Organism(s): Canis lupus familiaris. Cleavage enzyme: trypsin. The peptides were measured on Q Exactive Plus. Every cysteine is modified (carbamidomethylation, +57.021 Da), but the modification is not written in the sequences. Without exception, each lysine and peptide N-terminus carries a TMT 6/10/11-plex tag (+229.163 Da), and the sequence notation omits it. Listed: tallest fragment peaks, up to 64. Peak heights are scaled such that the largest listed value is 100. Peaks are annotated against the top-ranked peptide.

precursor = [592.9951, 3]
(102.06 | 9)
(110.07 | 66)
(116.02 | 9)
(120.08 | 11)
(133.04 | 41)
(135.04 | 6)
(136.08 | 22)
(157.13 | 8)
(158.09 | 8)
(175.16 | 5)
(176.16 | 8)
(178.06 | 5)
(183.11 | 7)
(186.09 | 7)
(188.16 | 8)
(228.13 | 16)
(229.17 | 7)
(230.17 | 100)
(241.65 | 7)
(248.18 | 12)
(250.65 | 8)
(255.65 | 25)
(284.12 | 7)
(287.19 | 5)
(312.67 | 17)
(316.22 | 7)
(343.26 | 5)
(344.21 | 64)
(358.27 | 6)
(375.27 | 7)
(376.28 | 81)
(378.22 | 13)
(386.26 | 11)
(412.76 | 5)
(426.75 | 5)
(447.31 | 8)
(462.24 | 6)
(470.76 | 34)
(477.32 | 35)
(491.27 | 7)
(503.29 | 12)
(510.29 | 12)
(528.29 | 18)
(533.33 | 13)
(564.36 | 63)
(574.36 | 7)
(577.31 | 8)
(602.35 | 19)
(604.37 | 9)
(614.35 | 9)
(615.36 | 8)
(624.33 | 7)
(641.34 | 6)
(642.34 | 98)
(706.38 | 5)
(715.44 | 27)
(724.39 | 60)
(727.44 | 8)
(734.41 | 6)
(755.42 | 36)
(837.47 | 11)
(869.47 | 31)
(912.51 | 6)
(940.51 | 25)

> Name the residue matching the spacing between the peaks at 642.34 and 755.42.
That is a gap of 113.08, so it matches leucine or isoleucine (L/I) (residue mass 113.08).

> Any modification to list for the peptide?
Nope.

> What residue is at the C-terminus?
It is lysine (K).

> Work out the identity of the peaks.
133.04 C(cam) immonium, 158.09 int(NA-CO), 186.09 int(NA), 228.13 int(NL), 230.17 cleaved tag, 316.22 a(1), 344.21 b(1), 358.27 y(1)-H2O, 376.28 y(1), 477.32 y(2), 510.29 b(3)-H2O, 564.36 y(3), 614.35 a(4), 624.33 b(4)-H2O, 642.34 b(4), 706.38 y(4)-H2O, 724.39 y(4), 755.42 b(5), 837.47 y(5), 869.47 b(6), 912.51 a(7), 940.51 b(7)

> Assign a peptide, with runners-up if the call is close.
NPSNLNALCSTK
Probability correct: 0.99

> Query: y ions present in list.
y1, y2, y3, y4 and y5.

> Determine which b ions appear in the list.
b1, b4, b5, b6 and b7.